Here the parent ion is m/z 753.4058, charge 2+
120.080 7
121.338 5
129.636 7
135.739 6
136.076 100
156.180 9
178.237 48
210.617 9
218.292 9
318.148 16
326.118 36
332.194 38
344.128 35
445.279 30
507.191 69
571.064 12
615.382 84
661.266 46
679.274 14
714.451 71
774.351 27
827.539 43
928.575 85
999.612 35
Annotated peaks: y3 = 332.194, y4 = 445.279, y6 = 615.382, y7 = 714.451, y8 = 827.539, y9 = 928.575, y10 = 999.612, b3 = 344.128, b4 = 507.191, b6 = 679.274, b3-18 = 326.118, b6-18 = 661.266, b7-18 = 774.351, Imm-Y = 136.076
Peptide matches:
  C[Pyro-carbamidomethyl]TVYATLVGLLNAK [favoured]

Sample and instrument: Organisms in this study: Spodoptera frugiperda and Trichoplusia ni. Experimental condition: strain: High Five; material: cells; extract: tryptic peptides, high pH reversed-phase prefractionated; method: MaxQuant Andromeda peak list, HCD FTMS. The peptides result from digestion with trypsin. The peak lists were processed by MaxQuant, which moves fragments of known charge to their 1+ m/z.